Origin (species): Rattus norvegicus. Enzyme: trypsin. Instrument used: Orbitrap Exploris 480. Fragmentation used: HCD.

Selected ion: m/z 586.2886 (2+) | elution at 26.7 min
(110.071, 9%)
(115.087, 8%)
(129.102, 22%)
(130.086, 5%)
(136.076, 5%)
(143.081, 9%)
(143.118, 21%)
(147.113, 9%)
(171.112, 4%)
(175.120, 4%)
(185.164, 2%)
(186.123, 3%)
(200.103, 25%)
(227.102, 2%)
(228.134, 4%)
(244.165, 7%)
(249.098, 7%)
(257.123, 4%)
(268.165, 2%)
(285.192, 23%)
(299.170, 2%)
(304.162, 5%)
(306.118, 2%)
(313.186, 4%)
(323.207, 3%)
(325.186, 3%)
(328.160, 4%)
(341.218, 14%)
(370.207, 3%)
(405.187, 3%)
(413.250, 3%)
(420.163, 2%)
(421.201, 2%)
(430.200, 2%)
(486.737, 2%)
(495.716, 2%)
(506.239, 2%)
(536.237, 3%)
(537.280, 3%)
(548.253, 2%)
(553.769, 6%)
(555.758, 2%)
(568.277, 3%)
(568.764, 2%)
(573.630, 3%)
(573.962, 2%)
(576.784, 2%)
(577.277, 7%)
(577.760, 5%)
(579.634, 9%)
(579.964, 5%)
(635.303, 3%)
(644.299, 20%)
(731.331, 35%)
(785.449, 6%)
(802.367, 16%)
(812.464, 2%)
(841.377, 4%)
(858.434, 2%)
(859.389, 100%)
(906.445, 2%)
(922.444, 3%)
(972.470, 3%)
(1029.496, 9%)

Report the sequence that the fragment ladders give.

The precursor's neutral mass is 1170.563 Da, given m/z 586.2886 and charge 2+.

y-ion ladder, read starting at the C-terminus, from H2O plus a proton (19.018):
y1 175.120: +156.102 = R
y2 304.162: +129.042 = E
y? 644.299: +340.137 = unidentified residues
y? 731.331: +87.032 = S
y? 802.367: +71.036 = A
y? 859.389: +57.022 = G
y? 972.470: +113.081 = L/I
y? 1029.496: +57.026 = G
From: last y ion; to: whole peptide (MH+); difference: 142.07 = possibly A + A

The b series goes from the N-terminus, and its starting value is a proton (1.007):
b2 143.081: +142.074 = possibly A + A
b3 200.103: +57.022 = G
b4 313.186: +113.083 = L/I
b5 370.207: +57.021 = G

Result: [gap 142.074]GLGAS[gap 340.137]ER, incomplete where a mass is shown. Leu and Ile weigh the same, so both are written L.

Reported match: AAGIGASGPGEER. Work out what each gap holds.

- AA: calculated 142.074, observed 142.074
- GPGE: calculated 340.138, observed 340.137
Its calculated mass is 1170.563 Da, and the precursor gives 1170.563.

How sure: almost certain
Assigned peaks: {"a2": 115.087, "b2": 143.081, "int(GI-CO)": 143.118, "int(GI)": 171.112, "y1": 175.120, "b3": 200.103, "int(GIG)": 228.134, "a4": 285.192, "int(AGIG)": 299.170, "y2": 304.162, "b4": 313.186, "b5": 370.207, "y9(2+)": 430.200, "y10(2+)": 486.737, "parent-H2O(2+)": 577.277, "y6": 644.299, "y7": 731.331, "y8": 802.367, "y9-H2O": 841.377, "y9": 859.389, "y10": 972.470, "y11": 1029.496}